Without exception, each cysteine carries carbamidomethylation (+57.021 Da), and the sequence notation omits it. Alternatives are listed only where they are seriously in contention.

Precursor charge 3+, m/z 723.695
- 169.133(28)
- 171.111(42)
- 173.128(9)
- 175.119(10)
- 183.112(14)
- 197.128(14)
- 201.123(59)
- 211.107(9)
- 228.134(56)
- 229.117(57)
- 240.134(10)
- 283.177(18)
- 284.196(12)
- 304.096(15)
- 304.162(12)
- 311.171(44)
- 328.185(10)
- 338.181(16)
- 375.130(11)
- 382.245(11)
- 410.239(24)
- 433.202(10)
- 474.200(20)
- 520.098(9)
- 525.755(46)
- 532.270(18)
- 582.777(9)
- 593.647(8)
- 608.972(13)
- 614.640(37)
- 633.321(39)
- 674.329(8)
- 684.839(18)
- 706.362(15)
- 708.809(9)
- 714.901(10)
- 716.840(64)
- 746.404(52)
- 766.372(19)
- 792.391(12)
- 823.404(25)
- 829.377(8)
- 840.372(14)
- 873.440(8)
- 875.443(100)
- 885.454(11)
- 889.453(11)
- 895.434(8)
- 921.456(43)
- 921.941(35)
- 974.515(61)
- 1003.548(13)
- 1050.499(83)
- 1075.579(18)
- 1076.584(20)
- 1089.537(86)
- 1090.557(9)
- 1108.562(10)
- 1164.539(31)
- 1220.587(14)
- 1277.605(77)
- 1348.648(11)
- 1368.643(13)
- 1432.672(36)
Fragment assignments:
y1: 175.119
a2: 201.123
b2-H2O: 211.107
b2: 229.117
int(PVN): 311.171
b3: 328.185
int(VPVN): 410.239
y16+++: 614.640
y12-CH4SO++: 684.839
y12++: 716.840
y13++: 766.372
y14++: 823.404
y16-CH4SO++: 889.453
y16++: 921.456
y12: 1432.672
Best candidate: EVVPVNVPEAQEEM(ox)KEVAR (strong)
Mods: oxidation on M14
Molecular formula: C92H153N25O33S
Explained intensity: 28%
Bonds covered: 6 of 18
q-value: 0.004
Neutral mass: 2168.063 Da
Stretches of unproven order: E1-V2, P4-V5, P8-A18
Likely co-fragmented peptide: VAGMDVELTVEER, charge 2, m/z 724.35; its peaks: b2 171.111, b3 228.134, y2 304.162, y3 433.202, b5 474.200, y4 532.270, y5 633.321, y6 746.404, y7 875.443, y8 974.515, y9 1089.537, y10 1220.587, y11 1277.605

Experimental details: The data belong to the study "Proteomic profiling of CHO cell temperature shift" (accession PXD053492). The sample was prepared from Cricetulus griseus. Conditions of this sample: strain: CHO-K1 (monoclonal antibody producing); material: cells; medium: SFM-II; treatment: 37 °C (no shift). Proteins were subjected to digestion with trypsin. Peptides were fragmented with HCD and the spectra were recorded on Orbitrap Eclipse.